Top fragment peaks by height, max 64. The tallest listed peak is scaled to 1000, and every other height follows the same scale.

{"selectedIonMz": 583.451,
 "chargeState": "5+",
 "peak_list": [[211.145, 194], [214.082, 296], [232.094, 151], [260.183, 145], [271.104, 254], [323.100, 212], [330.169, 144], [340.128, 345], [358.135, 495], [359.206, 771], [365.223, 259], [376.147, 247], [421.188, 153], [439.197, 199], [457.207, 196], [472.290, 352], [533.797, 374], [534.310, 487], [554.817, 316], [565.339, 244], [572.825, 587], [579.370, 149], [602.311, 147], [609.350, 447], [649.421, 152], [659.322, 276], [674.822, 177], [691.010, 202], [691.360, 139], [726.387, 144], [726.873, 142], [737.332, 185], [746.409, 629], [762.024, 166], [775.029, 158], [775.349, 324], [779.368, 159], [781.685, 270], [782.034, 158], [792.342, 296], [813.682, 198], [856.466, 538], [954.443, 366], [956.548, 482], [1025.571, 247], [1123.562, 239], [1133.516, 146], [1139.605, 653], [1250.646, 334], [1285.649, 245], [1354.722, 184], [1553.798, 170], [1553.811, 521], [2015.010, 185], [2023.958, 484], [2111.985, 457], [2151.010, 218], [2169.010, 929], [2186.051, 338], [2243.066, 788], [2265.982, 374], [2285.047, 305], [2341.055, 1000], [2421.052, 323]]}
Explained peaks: 359.206 -> y3 | 472.290 -> y4 | 609.350 -> y5 | 746.409 -> y6 | 956.548 -> y8 | 737.332 -> y18^3 | 813.682 -> y21^3 | 232.094 -> b3 | 376.147 -> b5 | 1025.571 -> y9-H3PO4 | 1139.605 -> y10-H3PO4 | 726.387 -> y13-H3PO4^2 | 2111.985 -> y18-H3PO4 | 2169.010 -> y19-H3PO4 | 2341.055 -> y21-H3PO4 | 214.082 -> b3-H2O | 271.104 -> b4-H2O | 358.135 -> b5-H2O | 457.207 -> b6-H2O | 211.145 -> int. PI
Ranking:
* SGSGSVGN[+0.9840]GS[+79.9663]SRYSPSQNS[+79.9663]PIHHIPSR: 0.90
Monoisotopic mass: 2912.2240 Da | Matched intensity: 41% | Bond coverage: 9 of 26 | From protein: Bcl-2-associated transcription factor 1 (BCLAF1, Q9NYF8) | Protein positions: 272-298 | Observed mass: 2912.219 Da | Residues whose order the peaks leave open: S1-S3, G4-S5, G7-G9, S10-S19, P20-I21, P25-R27

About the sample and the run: The sample was prepared from Homo sapiens. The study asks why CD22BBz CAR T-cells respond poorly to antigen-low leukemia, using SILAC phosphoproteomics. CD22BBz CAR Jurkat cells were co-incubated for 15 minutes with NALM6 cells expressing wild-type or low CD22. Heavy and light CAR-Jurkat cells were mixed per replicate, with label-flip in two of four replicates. Peptides were produced with trypsin as the protease. MS used: Q Exactive HF-X. Fragment m/z values are singly charged equivalents where a charge could be assigned, and as recorded otherwise.